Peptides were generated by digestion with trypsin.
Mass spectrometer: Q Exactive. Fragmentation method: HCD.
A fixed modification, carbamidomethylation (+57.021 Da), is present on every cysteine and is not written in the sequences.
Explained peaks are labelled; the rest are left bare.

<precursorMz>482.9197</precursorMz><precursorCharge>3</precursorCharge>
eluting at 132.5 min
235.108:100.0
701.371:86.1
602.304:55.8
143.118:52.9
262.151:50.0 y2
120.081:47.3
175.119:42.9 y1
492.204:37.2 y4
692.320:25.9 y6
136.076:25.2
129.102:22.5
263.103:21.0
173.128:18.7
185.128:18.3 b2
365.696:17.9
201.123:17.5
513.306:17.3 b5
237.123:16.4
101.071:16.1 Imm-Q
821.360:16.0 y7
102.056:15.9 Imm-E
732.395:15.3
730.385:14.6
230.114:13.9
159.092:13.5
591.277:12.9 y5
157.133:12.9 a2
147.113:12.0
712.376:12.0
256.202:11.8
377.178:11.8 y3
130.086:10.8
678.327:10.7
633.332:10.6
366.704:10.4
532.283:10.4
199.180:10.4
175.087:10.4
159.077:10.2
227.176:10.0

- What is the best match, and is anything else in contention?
  LATQVLETVDDSR (confident, 99%)

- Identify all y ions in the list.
  y1, y2, y3, y4, y5, y6 and y7.

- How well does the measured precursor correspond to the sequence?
  theoretical_mz=482.9193; error=+0.7 ppm.

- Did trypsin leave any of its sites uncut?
  None were missed.

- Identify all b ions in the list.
  b2 and b5.